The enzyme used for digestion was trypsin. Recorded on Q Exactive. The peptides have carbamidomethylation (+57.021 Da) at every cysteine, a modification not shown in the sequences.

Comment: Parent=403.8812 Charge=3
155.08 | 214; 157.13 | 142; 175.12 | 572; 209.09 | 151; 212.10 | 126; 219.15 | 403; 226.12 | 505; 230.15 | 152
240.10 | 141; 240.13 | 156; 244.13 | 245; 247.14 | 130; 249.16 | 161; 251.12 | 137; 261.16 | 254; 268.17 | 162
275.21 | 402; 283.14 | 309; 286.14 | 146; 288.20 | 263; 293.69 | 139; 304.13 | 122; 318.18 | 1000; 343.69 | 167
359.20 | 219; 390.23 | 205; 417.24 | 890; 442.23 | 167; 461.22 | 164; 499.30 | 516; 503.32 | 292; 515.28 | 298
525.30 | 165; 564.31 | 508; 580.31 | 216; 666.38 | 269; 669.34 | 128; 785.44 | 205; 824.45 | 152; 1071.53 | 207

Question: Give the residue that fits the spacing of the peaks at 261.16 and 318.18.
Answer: The gap equals 57.02 and corresponds to glycine (G), which has a residue mass of 57.02.

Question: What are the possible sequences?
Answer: TKEGVMFVGNK (99%)

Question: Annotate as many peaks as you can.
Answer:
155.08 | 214 none; 157.13 | 142 none; 175.12 | 572 none; 209.09 | 151 none; 212.10 | 126 none; 219.15 | 403 none; 226.12 | 505 none; 230.15 | 152 b2+
240.10 | 141 none; 240.13 | 156 none; 244.13 | 245 y2-NH3+; 247.14 | 130 none; 249.16 | 161 none; 251.12 | 137 none; 261.16 | 254 y2+; 268.17 | 162 none
275.21 | 402 none; 283.14 | 309 none; 286.14 | 146 int. EGV; 288.20 | 263 none; 293.69 | 139 none; 304.13 | 122 none; 318.18 | 1000 y3+; 343.69 | 167 none
359.20 | 219 none; 390.23 | 205 none; 417.24 | 890 y4+; 442.23 | 167 none; 461.22 | 164 none; 499.30 | 516 none; 503.32 | 292 none; 515.28 | 298 b5+
525.30 | 165 none; 564.31 | 508 y5+; 580.31 | 216 none; 666.38 | 269 none; 669.34 | 128 none; 785.44 | 205 none; 824.45 | 152 none; 1071.53 | 207 none